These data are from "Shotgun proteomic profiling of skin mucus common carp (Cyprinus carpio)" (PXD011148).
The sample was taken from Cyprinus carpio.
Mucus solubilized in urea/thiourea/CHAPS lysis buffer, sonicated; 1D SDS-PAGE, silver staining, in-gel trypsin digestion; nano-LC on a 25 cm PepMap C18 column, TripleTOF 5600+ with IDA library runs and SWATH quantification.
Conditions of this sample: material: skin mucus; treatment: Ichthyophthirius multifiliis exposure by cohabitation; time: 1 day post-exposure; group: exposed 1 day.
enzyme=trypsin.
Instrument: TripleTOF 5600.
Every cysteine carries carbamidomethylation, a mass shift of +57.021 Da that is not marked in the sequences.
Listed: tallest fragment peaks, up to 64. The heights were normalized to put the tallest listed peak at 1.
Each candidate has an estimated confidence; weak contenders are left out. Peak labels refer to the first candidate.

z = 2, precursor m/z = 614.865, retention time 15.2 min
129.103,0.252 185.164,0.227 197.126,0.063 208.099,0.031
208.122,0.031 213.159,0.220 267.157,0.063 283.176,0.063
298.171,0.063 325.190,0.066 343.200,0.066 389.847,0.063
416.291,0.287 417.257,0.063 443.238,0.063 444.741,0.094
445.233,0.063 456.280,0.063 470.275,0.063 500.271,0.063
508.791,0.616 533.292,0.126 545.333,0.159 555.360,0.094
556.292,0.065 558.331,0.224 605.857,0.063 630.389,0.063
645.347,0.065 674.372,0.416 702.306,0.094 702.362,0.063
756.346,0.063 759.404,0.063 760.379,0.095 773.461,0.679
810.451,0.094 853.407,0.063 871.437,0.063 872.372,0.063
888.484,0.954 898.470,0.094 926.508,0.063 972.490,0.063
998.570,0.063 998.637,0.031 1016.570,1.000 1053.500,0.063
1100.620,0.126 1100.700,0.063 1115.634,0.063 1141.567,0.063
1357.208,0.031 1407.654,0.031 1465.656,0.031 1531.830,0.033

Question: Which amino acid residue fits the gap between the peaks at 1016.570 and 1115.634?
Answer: Between the peaks lies a gap of 99.064, matching valine (V), for which the residue mass is 99.068.

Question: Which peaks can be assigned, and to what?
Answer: 416.29 is y_3 +LRK | 545.33 is y_4 +E | 674.37 is y_5 +E | 773.46 is y_6 +V | 888.48 is y_7 +D | 444.74 is y_7++ | 1016.57 is y_8 +K | 508.79 is y_8++ | 1115.63 is y_9 +V | 558.33 is y_9++ | 213.16 is b_2 +LV | 456.28 is b_4 +KD | 555.36 is b_5 +V | 926.51 is b_8 +EEL | 129.10 is y_1-H2O | 871.44 is y_7-NH3 | 998.57 is y_8-H2O | 500.27 is y_8-NH3++ | 533.29 is b_9-NH3++ | 185.16 is a_2 | 605.86 is prec-H2O++

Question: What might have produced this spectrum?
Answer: LVKDVEELRK 0.99

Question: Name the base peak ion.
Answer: m/z 1016.570: y_8, the last 8 residues (KDVEELRK), charge 1+.

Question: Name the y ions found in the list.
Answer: y3, y4, y5, y6, y7, y8 and y9.